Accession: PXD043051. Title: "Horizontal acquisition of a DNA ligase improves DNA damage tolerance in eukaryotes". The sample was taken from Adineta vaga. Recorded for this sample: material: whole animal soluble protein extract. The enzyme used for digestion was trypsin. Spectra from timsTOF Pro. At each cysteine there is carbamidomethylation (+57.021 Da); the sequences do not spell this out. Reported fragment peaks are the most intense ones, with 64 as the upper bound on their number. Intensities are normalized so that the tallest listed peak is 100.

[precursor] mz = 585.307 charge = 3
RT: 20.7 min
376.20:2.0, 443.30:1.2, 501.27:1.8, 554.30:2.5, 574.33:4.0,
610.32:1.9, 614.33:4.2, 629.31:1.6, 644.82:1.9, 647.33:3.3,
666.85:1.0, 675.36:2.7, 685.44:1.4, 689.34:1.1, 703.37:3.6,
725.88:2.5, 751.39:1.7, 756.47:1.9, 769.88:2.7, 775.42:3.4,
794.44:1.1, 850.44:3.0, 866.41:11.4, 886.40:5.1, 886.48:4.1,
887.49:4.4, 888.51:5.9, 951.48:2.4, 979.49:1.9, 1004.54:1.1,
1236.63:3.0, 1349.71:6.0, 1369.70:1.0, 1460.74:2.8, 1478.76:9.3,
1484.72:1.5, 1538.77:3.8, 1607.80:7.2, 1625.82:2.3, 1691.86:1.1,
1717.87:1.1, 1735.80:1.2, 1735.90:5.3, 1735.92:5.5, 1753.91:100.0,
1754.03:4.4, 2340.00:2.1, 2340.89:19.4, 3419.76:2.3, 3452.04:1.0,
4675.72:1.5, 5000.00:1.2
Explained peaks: precursor at 1753.91, b7 at 866.41, b12 at 1478.76, b13 at 1607.80, b11 at 1349.71, y7 at 888.51, b5 at 614.33, y6 at 775.42, y5 at 647.33, b10 at 1236.63, b12-H2O at 1460.74, b11++ at 675.36, b9++ at 554.30, b6++ at 376.20, b8 at 979.49, b6 at 751.39, y5-H2O at 629.31, y12 at 1484.72, y11 at 1369.70, b11-NH3++ at 666.85
Sequences that fit: {"LRDTQHDLKELEEK": 0.99}
Calculated monoisotopic mass: 1752.9006 Da | Intensity explained: 64% | Cleavages seen: 11 of 13 | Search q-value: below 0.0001